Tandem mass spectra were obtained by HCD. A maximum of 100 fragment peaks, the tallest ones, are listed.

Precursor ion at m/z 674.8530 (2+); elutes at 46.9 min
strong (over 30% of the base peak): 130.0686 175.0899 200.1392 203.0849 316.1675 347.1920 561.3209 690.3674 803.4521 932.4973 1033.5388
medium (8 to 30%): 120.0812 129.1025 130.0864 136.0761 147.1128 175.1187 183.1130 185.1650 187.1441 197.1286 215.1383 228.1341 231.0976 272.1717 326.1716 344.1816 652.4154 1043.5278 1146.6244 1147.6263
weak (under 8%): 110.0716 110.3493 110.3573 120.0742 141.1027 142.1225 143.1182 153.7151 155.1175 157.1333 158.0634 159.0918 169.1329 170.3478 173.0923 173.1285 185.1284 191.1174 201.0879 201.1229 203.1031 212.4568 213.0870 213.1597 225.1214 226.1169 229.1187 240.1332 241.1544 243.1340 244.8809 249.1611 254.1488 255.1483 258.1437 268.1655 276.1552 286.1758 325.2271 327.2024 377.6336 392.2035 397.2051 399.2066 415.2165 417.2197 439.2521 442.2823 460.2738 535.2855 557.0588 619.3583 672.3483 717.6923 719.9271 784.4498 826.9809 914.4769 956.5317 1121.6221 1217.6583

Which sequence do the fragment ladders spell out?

A precursor at m/z 674.8530 with charge 2+ means a neutral mass of 1347.691 Da.

Series: y; read from: C-terminus; start: water plus a proton (19.018):
y1 147.1128: +128.0950 = K
y2 276.1552: +129.0424 = E
y3 347.1920: +71.0368 = A
y4 460.2738: +113.0818 = L/I
y5 561.3209: +101.0471 = T
y6 690.3674: +129.0465 = E
y7 803.4521: +113.0847 = L/I
y8 932.4973: +129.0452 = E
y9 1033.5388: +101.0415 = T
y10 1146.6244: +113.0856 = L/I
y11 1217.6583: +71.0339 = A
Difference between MH+ and the last y ion: 131.04 = M

Reading from the N-terminal end, the b series starts at a proton (1.007):
b2 203.0849: +202.0776 = perhaps A + M, or D + S, or T + T (order unknown)
b3 316.1675: +113.0826 = L/I
b4 417.2197: +101.0522 = T

Assigned peptide MALTELETLAEK, theoretical mass 1347.696 Da. Note that the steps do not separate L from I.

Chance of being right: 99%
Assignments: 147.1128 -> y(1) | 276.1552 -> y(2) | 347.1920 -> y(3) | 460.2738 -> y(4) | 561.3209 -> y(5) | 690.3674 -> y(6) | 803.4521 -> y(7) | 932.4973 -> y(8) | 1033.5388 -> y(9) | 1146.6244 -> y(10) | 1217.6583 -> y(11) | 203.0849 -> b(2) | 316.1675 -> b(3) | 417.2197 -> b(4) | 129.1025 -> y(1)-H2O | 130.0864 -> y(1)-NH3 | 258.1437 -> y(2)-H2O | 672.3483 -> y(6)-H2O | 914.4769 -> y(8)-H2O | 399.2066 -> b(4)-H2O | 175.0899 -> a(2) | 157.1333 -> internal-AL-CO | 173.0923 -> internal-AE-CO | 185.1284 -> internal-AL | 187.1441 -> internal-LT-CO | 197.1286 -> internal-LT-H2O | 201.0879 -> internal-AE | 203.1031 -> internal-TE-CO | 213.0870 -> internal-TE-H2O | 215.1383 -> internal-LT | 225.1214 -> internal-EL-H2O | 231.0976 -> internal-TE | 243.1340 -> internal-EL | 268.1655 -> internal-ALT-H2O | 286.1758 -> internal-ALT | 326.1716 -> internal-LTE-H2O | 344.1816 -> internal-LTE | 415.2165 -> internal-ALTE | 1147.6263 -> y(10) M+1